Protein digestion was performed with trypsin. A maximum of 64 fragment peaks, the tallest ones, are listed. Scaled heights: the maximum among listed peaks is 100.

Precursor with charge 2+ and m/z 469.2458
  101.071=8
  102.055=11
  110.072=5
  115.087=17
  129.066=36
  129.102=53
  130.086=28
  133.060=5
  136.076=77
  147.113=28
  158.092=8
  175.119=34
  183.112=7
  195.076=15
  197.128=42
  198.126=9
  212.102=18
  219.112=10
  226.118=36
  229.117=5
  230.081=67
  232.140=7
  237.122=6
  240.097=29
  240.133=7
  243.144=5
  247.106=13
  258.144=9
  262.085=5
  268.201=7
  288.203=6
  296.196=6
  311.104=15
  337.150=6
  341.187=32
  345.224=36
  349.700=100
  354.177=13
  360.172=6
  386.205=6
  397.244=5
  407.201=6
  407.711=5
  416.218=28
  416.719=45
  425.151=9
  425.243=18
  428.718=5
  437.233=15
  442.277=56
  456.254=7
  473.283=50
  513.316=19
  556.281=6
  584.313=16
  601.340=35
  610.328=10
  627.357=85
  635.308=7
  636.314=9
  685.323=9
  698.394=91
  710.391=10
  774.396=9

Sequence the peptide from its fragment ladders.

The neutral mass calculated from the precursor m/z 469.2458 and charge 2+ is 936.477 Da.

y series from the C-terminal end, starting value H2O + H+ (19.018):
y1 175.119: +156.101 = R
y2 288.203: +113.084 = L/I
y3 345.224: +57.021 = G
y4 473.283: +128.059 = Q
y5 601.340: +128.057 = Q
y6 698.394: +97.054 = P
Gap from the last y ion to MH+: 239.09 = an open gap

For the b series, read from the N-terminus and start from a proton (1.007):
b? 240.097: +239.090 = an open gap
b? 337.150: +97.053 = P

That gives [239.090]PQQGLR; these steps do not settle the rest. Each L may be isoleucine.

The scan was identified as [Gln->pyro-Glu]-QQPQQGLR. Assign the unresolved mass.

The gap of 239.090 is [Gln->pyro-Glu]-QQ, calculated 239.091.
Total: 936.478 Da calculated, 936.477 Da from the precursor.

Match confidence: 99%
Assignments:
immonium Q 101.071
y1-NH3+ 158.092
y1+ 175.119
a2+ 212.102
b2+ 240.097
y2+ 288.203
b3+ 337.150
y6-NH3++ 341.187
y3+ 345.224
y6++ 349.700
int QPQ 354.177
y4-NH3+ 456.254
y4+ 473.283
y5-NH3+ 584.313
y5+ 601.340
y6+ 698.394
Probably co-isolated: YM[Oxidation]NAPLGR (2+), giving y2+ 232.140, b2+ 311.104, b3+ 425.151, y4+ 442.277, y5+ 513.316, y6+ 627.357, y7+ 774.396